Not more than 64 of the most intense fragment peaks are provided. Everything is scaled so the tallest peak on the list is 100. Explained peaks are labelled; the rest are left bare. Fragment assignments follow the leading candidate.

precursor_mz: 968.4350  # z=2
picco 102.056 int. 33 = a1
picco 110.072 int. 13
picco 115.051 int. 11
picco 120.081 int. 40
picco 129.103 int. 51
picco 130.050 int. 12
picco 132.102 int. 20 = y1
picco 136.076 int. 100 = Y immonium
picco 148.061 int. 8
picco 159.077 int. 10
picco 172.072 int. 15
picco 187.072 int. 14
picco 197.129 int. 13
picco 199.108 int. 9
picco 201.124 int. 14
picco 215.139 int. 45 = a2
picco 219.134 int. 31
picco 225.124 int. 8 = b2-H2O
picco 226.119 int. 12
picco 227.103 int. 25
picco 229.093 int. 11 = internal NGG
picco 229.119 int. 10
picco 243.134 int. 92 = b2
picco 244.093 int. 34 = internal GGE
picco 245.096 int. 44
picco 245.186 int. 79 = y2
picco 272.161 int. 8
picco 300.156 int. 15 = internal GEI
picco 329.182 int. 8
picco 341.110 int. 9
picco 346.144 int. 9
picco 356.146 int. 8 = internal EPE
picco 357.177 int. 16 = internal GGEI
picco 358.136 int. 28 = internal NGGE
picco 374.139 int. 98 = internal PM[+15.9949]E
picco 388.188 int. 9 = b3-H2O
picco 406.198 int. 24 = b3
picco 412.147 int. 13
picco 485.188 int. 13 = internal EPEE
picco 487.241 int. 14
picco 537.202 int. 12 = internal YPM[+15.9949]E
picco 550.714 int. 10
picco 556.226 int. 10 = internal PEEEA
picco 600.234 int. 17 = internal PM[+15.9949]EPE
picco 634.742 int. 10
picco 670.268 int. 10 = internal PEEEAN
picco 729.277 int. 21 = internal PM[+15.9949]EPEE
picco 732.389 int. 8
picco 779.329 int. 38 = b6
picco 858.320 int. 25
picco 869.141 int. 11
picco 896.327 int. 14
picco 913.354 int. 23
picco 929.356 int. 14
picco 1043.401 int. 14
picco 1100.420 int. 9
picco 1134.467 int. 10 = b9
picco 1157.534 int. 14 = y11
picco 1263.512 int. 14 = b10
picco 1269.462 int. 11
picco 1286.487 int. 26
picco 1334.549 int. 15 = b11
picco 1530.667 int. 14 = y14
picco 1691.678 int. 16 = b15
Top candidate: ELYPM[+15.9949]EPEEEANGGEIL, 0.99
Modifications: oxidation on M5 | Intensity explained: 59% | Taxon: Mus musculus | Measured neutral mass: 1934.855 Da | Stretches of unproven order: E1-L2, P4-E6, P7-E9, N12-E15

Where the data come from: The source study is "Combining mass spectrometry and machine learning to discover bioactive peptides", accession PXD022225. Organism of origin: Mus musculus. Recorded for this sample: material: brain; strain: C57BL/KS; genotype: Lepr db/+; health: lean control; time: age 15 weeks. Digestion protocol: none (no protease). Fragmentation was done with HCD.